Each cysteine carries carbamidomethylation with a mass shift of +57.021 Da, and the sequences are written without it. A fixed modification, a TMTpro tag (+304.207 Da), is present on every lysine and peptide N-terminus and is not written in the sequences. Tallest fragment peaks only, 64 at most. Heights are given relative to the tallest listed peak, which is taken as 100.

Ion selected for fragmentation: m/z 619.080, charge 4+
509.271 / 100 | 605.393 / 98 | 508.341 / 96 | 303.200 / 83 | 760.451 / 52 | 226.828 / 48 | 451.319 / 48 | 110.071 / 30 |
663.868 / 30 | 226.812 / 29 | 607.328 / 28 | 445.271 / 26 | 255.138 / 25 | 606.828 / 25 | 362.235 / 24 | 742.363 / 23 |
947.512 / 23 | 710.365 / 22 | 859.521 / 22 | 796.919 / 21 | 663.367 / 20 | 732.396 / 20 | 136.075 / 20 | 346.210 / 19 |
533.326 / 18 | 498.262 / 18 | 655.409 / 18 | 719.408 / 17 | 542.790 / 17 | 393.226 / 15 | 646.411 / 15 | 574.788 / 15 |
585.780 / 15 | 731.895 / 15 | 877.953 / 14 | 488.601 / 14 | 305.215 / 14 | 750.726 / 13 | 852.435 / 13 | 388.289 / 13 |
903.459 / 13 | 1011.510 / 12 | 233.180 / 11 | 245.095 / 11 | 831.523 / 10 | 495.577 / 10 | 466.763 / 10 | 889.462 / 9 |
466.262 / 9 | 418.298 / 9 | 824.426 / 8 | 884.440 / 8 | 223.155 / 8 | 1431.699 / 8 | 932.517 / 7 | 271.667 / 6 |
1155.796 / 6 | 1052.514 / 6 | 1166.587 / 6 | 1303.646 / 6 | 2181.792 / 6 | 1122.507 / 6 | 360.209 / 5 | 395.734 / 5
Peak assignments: 451.319 y1 +K, 508.341 y2 +G, 605.393 y3 +P, 303.200 y3++, 606.828 y9++, 663.367 y10++ +I, 731.895 y11++ +H, 877.953 y13++ +YE, 362.235 b1 +G, 509.271 b2 +M[+15.9949], 719.408 b4 +PL, 1011.510 b6 +YE, 574.788 b7++ +H, 742.363 b10++ +IAE[+21.9819], 884.440 b13++ +LNG, 445.271 b2-CH4SO, 655.409 b4-CH4SO, 947.512 b6-CH4SO, 245.095 int M[+15.9949]P, 110.071 H immonium, 136.075 Y immonium, 305.215 whole tag, 607.328 y9++ isotope, 663.868 y10++ isotope, 732.396 y11++ isotope
Matches:
#1 GM[+15.9949]PLYEHIAELNGTPGK plus a sodium ion in place of a proton (+21.982 Da), site not determined	0.90

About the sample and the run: Proteolysis: trypsin. Note that the instrument was Orbitrap Fusion Lumos.